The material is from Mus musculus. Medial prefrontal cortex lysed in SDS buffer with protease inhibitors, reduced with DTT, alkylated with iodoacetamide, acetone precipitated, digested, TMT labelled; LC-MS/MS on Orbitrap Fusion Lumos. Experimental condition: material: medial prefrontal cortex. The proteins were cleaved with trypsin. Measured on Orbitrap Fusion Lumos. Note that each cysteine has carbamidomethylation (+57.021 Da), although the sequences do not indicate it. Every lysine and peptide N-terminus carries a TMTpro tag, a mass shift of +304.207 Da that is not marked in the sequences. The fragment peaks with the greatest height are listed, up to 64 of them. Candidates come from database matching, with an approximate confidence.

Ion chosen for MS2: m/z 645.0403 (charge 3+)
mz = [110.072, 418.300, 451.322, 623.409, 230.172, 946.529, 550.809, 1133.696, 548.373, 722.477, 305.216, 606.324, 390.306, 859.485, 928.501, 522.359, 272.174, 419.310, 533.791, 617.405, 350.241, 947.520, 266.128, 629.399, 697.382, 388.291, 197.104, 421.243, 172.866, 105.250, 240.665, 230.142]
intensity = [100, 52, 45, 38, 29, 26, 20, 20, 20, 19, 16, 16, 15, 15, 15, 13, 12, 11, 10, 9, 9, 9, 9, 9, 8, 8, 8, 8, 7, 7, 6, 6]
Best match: LPNTESHQVTAK, 99%
PTMs: only the fixed ones | Calculated mass: 1932.0926 Da | Matched intensity: 67% | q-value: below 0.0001 | Protein match: Zinc finger CCCH domain-containing protein 6 (Zc3h6, Q8BYK8) | Protein positions: 970-981 | Protein's organism: Mus musculus
Labelled peaks: {"110.07": "imm(H)", "266.13": "internal HQ", "305.22": "intact tag", "390.31": "a1", "418.30": "b1", "451.32": "y1", "522.36": "y2", "606.32": "b8(2+)", "623.41": "y3", "629.40": "b3", "697.38": "b10-H2O(2+)", "722.48": "y4", "859.49": "b5", "928.50": "b6-H2O", "946.53": "b6"}